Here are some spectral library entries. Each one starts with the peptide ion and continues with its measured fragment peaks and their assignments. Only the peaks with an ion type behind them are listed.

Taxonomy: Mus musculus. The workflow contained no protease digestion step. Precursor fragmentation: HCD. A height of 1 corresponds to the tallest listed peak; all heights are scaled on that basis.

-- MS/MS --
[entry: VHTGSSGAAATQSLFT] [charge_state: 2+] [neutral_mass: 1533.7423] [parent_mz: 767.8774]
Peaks
110.072  0.085 [H immonium]
120.066  0.054 [y1]
120.081  1.000 [F immonium]
145.061  0.043 [int(GS)]
155.082  0.064 [int(AT-H2O)]
173.092  0.064 [int(AT)]
173.129  0.064 [int(SL-CO)]
198.088  0.148 [int(QS-H2O)]
201.124  0.145 [int(SL)]
212.103  0.055 [int(TQ-H2O)]
216.098  0.079 [int(QS)]
230.114  0.191 [int(TQ)]
233.165  0.104 [int(LF-CO)]
237.135  0.331 [b2]
249.124  0.316 [y2-H2O]
261.160  0.075 [int(LF)]
267.134  0.604 [y2]
299.135  0.183 [int(TQS-H2O)]
311.172  0.057 [int(QSL-H2O)]
317.146  0.056 [int(TQS)]
329.182  0.038 [int(QSL)]
338.183  0.080 [b3]
348.192  0.048 [int(SLF)]
362.208  0.071 [y3-H2O]
384.686  0.085 [b9²⁺]
420.204  0.092 [b10²⁺]
449.240  0.041 [y4-H2O]
461.723  0.149 [b11-H2O²⁺]
470.728  0.102 [b11²⁺]
482.236  0.032 [b5]
525.753  0.098 [b12-H2O²⁺]
551.258  0.073 [b6-H2O]
569.269  0.463 [b6]
578.274  0.186 [b13²⁺]
625.810  0.076 [b14-H2O²⁺]
679.317  0.047 [b8-H2O]
697.327  0.139 [b8]
750.353  0.044 [b9-H2O]
821.390  0.050 [b10-H2O]
839.402  0.334 [b10]
922.439  0.080 [b11-H2O]
940.449  0.122 [b11]
1050.498  0.052 [b12-H2O]
1068.509  0.085 [b12]
1137.530  0.182 [b13-H2O]
1155.540  0.095 [b13]
1250.615  0.107 [b14-H2O]
1268.625  0.100 [b14]
Chance of being right: 99%